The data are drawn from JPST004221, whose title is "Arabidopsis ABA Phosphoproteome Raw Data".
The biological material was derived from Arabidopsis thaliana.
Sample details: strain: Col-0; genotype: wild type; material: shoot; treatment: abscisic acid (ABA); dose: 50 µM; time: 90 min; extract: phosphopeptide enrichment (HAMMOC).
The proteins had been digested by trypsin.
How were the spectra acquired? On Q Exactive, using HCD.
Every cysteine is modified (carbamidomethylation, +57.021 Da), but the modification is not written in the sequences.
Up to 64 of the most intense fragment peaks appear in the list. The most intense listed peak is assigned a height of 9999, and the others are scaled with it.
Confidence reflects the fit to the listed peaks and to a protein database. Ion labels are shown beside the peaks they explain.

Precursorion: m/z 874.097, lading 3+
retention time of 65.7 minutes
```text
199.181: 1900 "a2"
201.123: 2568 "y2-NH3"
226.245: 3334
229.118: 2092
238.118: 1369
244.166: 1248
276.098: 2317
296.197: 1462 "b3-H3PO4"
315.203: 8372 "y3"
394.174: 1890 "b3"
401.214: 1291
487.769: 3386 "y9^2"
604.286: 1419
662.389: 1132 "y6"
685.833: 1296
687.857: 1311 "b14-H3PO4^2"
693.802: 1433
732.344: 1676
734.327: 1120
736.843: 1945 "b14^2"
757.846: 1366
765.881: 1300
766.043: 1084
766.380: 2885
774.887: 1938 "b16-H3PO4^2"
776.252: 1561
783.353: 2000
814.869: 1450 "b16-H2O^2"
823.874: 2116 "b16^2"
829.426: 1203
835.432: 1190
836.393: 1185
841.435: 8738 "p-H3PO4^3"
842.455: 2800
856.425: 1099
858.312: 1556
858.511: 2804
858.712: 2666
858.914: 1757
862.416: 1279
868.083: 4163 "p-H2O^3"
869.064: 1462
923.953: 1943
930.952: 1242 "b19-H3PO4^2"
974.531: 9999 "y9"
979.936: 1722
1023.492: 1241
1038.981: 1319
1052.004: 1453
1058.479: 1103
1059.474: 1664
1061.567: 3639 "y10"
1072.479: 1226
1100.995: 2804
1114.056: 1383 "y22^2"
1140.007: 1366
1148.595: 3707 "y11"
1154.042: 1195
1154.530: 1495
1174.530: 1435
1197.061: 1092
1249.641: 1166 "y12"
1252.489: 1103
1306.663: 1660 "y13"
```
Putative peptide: ILS(ph)PAHKPESSSGTSSPSQFSLPAK
Probability: 0.85
Modified residues: phosphorylation on S3; Elemental formula: C111H179N30O41P; Calculated monoisotopic mass: 2619.2582 Da; Intensity explained: 48%; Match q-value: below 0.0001